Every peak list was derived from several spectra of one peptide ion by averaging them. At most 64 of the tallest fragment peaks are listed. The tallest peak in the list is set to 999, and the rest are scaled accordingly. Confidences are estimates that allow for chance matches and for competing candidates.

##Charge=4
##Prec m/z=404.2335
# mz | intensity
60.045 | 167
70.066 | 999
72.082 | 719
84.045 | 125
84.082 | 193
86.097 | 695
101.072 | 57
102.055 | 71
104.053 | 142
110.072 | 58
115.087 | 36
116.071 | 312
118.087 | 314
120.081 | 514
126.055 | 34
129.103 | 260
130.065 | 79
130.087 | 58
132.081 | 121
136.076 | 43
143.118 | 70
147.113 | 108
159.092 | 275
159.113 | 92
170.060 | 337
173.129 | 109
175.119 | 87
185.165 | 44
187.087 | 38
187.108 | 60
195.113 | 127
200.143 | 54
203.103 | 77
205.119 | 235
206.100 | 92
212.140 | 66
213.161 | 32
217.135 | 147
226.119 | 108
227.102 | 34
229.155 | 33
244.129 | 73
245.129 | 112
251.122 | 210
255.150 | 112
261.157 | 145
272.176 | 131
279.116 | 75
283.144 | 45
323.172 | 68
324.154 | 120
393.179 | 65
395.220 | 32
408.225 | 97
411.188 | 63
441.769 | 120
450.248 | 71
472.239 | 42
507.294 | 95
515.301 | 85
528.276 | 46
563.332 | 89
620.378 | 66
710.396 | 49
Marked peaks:
175.119,y1+
441.769,y8++
515.301,y9++
244.129,b2+
472.239,b4+
563.332,y10-NH3++
226.119,b2-H2O+
227.102,b2-NH3+
185.165,int LV-CO
213.161,int LV
261.157,int IF
283.144,int PAN
70.066,imm(P)
72.082,imm(V)
84.082,imm(K-NH3)
86.097,imm(L/I)
120.081,imm(F)
Interpretation: KDDLIFGLVRPANR (confidence 99%)
Mods: none
Calculated monoisotopic mass: 1612.9049 Da
Order taken from the database: K1-D2, D3-L4, G7-N13

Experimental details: The sample analysed here came from Escherichia coli. Precursors were fragmented using HCD.